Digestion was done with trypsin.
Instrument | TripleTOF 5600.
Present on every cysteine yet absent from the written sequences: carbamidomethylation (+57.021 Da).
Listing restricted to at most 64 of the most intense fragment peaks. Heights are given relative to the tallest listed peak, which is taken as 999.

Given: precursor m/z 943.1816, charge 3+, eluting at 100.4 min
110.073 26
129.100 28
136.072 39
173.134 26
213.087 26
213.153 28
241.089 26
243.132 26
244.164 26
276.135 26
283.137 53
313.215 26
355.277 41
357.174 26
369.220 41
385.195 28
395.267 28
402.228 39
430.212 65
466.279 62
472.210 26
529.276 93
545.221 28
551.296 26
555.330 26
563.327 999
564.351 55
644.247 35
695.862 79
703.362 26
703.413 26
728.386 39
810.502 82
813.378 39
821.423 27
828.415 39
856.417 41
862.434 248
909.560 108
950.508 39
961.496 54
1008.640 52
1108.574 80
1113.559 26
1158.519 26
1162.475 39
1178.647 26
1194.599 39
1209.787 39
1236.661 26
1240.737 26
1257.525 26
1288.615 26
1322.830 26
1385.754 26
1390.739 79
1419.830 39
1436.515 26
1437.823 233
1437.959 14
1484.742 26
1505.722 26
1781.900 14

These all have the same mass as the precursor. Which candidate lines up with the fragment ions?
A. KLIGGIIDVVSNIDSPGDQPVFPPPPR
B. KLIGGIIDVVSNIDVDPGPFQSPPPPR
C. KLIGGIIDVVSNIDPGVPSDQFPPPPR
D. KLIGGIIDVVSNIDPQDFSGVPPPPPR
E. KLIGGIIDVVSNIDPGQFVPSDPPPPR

Option E. A count of matched b and y ions gives 12 for A, 11 for B, 12 for C, 11 for D and 15 for E.

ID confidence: 99%
Fragment ions: 213.087 [internal DP]; 276.135 [internal QF]; 283.137 [internal PGQ]; 355.277 [b3]; 369.220 [y3]; 395.267 [b4-NH3]; 466.279 [y4]; 529.276 [internal PGQFV]; 563.327 [y5]; 695.862 [y13²⁺]; 810.502 [b8]; 862.434 [y8]; 909.560 [b9]; 961.496 [y9]; 1008.640 [b10]; 1108.574 [y10]; 1236.661 [y11]; 1322.830 [b13]; 1419.830 [b14-H2O]; 1437.823 [b14]; 1505.722 [y14]